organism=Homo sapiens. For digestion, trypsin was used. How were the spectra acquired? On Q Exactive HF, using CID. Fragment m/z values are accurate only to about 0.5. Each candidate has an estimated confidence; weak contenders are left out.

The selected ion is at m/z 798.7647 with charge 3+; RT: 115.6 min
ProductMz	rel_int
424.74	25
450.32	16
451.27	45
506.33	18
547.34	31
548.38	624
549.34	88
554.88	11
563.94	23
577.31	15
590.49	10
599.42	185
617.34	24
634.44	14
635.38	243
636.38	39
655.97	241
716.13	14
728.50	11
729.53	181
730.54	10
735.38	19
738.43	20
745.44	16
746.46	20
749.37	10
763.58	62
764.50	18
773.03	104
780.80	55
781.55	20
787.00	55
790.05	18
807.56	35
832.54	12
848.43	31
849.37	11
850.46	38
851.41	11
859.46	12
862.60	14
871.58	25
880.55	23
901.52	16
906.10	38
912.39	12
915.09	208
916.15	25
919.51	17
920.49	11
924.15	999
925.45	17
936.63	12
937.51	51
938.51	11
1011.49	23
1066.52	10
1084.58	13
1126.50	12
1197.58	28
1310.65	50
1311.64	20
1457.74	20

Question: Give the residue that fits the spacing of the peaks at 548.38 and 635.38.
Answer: The residue matching the gap of 87.00 is serine (S), residue mass 87.03.

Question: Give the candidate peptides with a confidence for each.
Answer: [+304.2071]-SGQSALYDALFSSQSPK[+304.2071]
Conf.: 99%

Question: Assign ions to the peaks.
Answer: b(15)^2 (924.15), y(2) (548.38), y(3) (635.38), b(10)^2 (655.97), b(15)-18^2 (915.09), y(8)^2 or b(9)^2 (599.42), b(11)^2 (729.53), b(12)^2 (773.03), y(6) (937.51), b(10) (1310.65), y(1) (451.27), y(5) (850.46), b(13)-18^2 (807.56), b(6) (848.43), b(6)^2 (424.74), b(14)-18^2 (871.58), y(3)-18 (617.34), b(14)^2 (880.55), b(8)^2 (563.94), b(7) (1011.49), y(4)-17 (746.46), b(11) (1457.74), b(10) iso1 (1311.64), b(8) (1126.50), b(6) iso1 (849.37), y(6) iso1 (938.51), y(5) iso1 (851.41)

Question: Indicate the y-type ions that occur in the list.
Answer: y1, y2, y3, y5 and y6.

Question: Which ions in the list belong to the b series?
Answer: b6, b7, b8, b10, b11, b12, b14 and b15.

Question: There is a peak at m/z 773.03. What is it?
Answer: The signal at m/z 773.03 is annotated b(12)^2: the first 12 residues (SGQSALYDALFS), charge 2+.

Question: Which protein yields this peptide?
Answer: RanBP2-like and GRIP domain-containing protein 3 (RGPD3, A6NKT7), residues 381 to 397 (shared; other genes: 2).